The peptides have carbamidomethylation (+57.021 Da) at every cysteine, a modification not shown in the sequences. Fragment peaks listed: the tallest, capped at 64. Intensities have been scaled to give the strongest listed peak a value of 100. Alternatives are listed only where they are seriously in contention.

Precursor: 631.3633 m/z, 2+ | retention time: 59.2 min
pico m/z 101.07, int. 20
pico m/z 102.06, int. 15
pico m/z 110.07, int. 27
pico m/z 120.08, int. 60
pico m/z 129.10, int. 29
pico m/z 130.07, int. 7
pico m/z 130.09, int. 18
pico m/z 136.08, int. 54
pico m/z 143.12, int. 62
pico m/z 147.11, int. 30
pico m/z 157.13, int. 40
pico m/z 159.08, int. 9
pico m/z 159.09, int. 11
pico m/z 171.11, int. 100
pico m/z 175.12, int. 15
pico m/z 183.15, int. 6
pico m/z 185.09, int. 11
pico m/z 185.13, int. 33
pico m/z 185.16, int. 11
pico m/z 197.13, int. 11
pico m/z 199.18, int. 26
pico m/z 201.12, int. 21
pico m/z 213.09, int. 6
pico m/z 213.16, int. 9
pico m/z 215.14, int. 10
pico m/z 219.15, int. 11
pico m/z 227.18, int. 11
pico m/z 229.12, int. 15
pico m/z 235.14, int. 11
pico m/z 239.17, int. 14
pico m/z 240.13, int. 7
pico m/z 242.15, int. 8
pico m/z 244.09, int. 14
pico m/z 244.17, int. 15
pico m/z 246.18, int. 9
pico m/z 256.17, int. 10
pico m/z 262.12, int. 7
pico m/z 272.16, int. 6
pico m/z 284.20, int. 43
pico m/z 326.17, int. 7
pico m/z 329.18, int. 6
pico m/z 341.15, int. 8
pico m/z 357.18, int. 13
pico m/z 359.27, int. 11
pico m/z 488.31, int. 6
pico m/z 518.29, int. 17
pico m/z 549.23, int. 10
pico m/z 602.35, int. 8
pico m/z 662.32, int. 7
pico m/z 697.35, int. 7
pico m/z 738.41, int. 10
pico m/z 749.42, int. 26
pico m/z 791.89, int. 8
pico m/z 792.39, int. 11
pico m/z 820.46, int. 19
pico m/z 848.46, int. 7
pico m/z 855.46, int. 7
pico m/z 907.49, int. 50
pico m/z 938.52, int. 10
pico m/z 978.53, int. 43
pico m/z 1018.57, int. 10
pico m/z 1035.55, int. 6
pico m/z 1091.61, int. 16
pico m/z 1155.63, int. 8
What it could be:
1. VALASAFNELVK (0.99)
Mods: none
Intensity explained: 60%
Cleavages seen: 10 of 11
Precursor neutral mass: 1260.712 Da
Assignments: b(2) at 171.11; a(2) at 143.12; immonium F at 120.08; y(8) at 907.49; y(9) at 978.53; b(3) at 284.20; int AL-CO at 157.13; int AL at 185.13; y(1) at 147.11; y(1)-H2O at 129.10; y(6) at 749.42; y(7) at 820.46; y(1)-NH3 at 130.09; y(10) at 1091.61; immonium E at 102.06; int NE at 244.09; int NEL at 357.18; int LV-CO at 185.16; y(3) at 359.27; int ALA at 256.17; y(2) at 246.18; int LV at 213.16; int AS at 159.08; y(5) at 602.35; int FN at 262.12; int LAS at 272.16; y(4) at 488.31

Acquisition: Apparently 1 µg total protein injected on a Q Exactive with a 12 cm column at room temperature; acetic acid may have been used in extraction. The proteins had been digested by trypsin. Fragmentation used: HCD.